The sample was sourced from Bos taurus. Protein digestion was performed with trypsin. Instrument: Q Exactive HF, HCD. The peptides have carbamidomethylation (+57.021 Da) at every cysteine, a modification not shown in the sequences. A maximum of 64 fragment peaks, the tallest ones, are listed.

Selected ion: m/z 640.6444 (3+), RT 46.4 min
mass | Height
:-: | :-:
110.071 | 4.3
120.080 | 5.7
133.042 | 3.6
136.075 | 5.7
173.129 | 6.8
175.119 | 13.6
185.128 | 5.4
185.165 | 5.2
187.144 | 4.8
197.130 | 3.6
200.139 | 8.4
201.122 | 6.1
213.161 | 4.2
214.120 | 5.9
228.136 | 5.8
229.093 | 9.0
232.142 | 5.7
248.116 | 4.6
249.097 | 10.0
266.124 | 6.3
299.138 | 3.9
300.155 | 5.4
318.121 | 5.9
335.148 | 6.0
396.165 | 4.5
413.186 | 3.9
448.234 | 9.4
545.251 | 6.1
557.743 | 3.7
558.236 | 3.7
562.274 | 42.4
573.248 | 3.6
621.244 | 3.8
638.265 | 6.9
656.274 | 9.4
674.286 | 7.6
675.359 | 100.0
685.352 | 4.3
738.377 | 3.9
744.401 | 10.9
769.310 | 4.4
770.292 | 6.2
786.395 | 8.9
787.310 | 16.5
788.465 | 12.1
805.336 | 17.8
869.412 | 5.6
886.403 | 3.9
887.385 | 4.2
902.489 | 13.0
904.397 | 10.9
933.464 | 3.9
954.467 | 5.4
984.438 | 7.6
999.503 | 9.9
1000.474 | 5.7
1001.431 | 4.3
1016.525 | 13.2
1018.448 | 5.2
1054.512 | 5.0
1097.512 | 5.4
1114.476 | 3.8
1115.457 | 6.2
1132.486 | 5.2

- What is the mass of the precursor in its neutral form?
  Neutral mass = 3 × (m/z − 1.00728) = 1918.911 Da.

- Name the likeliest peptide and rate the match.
  QHFSSSMVNNIINLCR [confident]

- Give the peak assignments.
  imm H at 110.071, imm F at 120.080, imm C(cam) at 133.042, y1 at 175.119, internal-NI-CO at 200.139, internal-VN at 214.120, internal-NI at 228.136, internal-NN at 229.093, b2-H2O at 248.116, b2-NH3 at 249.097, b2 at 266.124, y2-NH3 at 318.121, y2 at 335.148, b3-NH3 at 396.165, b3 at 413.186, y3 at 448.234, y4-NH3 at 545.251, b10-H2O^2 at 557.743, b10-NH3^2 at 558.236, y4 at 562.274, b6-H2O at 656.274, b6 at 674.286, y5 at 675.359, b7-H2O at 787.310, b7 at 805.336, b8-H2O at 886.403, b8-NH3 at 887.385, y7 at 902.489, b8 at 904.397, y8-NH3 at 999.503, b9-NH3 at 1001.431, y8 at 1016.525, b9 at 1018.448, b10-H2O at 1114.476, b10-NH3 at 1115.457, b10 at 1132.486

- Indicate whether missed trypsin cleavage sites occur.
  None present.

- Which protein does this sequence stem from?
  Plakophilin-1 (PKP1, Q28161), residues 658 to 673.